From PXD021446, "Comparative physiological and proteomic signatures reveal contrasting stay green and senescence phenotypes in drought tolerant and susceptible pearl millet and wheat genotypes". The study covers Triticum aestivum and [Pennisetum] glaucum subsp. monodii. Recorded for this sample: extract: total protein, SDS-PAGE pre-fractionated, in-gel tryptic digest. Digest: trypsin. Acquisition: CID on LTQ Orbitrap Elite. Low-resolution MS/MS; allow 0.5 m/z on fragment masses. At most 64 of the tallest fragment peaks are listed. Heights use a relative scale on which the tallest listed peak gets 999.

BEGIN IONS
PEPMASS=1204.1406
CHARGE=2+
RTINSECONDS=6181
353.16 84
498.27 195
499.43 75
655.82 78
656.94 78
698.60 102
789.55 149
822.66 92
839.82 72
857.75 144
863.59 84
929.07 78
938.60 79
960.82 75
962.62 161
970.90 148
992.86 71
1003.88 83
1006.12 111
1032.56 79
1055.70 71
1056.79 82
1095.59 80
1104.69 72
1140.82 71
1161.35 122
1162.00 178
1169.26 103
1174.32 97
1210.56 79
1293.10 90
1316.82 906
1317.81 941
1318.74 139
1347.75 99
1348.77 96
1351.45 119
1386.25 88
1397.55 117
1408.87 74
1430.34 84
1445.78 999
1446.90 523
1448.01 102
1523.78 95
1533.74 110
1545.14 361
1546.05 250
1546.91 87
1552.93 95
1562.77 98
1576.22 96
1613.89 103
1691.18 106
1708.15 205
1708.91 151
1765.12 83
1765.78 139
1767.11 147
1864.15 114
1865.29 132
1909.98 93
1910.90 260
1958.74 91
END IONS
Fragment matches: 498.27 is y4, 698.60 is y6, 1056.79 is y10, 1316.82 is y12, 1445.78 is y13, 1545.14 is y14, 1708.15 is y15, 1765.12 is y16, 1864.15 is y17, 863.59 is b8, 962.62 is b9, 1909.98 is b18, 839.82 is y8-NH3, 1533.74 is b14-H2O, 499.43 is y4 isotope, 1317.81 is y12 isotope, 1446.90 is y13 isotope, 1546.05 is y14 isotope, 1865.29 is y17 isotope
Top hit: ATEEIVGYVEPYSITGSLPLIR
ID confidence: probable
Mods: none
Formula: C110H175N25O35
Calculated mass: 2406.2682 Da
Precursor mass error: -0.7 ppm
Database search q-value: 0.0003